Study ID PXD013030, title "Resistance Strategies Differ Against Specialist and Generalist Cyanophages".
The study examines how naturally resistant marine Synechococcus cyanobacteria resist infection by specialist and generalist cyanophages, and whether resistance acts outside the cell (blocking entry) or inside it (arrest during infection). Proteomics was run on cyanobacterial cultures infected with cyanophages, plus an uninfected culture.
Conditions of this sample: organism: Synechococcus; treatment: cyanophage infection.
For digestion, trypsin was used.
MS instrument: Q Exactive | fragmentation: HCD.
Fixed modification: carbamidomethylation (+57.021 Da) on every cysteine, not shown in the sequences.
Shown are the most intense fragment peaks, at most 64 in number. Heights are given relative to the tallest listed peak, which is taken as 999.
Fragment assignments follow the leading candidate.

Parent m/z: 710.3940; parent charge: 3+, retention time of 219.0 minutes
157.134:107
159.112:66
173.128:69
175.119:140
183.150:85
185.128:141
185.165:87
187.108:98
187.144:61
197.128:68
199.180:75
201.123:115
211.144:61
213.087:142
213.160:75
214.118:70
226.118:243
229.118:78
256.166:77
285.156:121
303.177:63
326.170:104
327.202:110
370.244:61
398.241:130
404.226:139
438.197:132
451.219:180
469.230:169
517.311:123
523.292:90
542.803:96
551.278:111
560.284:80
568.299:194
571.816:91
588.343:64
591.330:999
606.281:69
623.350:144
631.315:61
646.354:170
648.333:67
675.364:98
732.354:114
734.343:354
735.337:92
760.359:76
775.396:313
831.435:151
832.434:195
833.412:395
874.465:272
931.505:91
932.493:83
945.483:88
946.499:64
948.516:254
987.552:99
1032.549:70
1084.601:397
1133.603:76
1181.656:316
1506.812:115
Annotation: y1 = 175.119 | y2 = 303.177 | y3 = 404.226 | y4 = 517.311 | y5 = 646.354 | y6 = 775.396 | y7 = 874.465 | y8 = 987.552 | y9 = 1084.601 | y9++ = 542.803 | y10 = 1181.656 | y10++ = 591.330 | y13 = 1506.812 | b2 = 185.128 | b3 = 256.166 | b4 = 327.202 | b5 = 398.241 | b7 = 623.350 | b10 = 948.516 | a2 = 157.134 | a5 = 370.244 | int. LP-CO = 183.150 | int. LV-CO = 185.165 | int. DL-CO = 201.123 | int. LP = 211.144 | int. PD = 213.087 | int. LV = 213.160 | int. AAA = 214.118 | int. PQ = 226.118 | int. DL = 229.118 | int. AAAA = 285.156 | int. PDL = 326.170 | int. PQPD = 438.197 | int. PLVEE = 568.299 | int. PQPDLP = 648.333
Best match: LAAAAPQPDLPPLVEELTQR
Confidence: 0.99
Mods: none | Molecular formula: C95H157N25O30 | Matched intensity: 64% | Backbone bonds with an ion: 15 of 19 | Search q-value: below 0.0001 | Stretches of unproven order: L1-A2, P6-Q7, P8-L10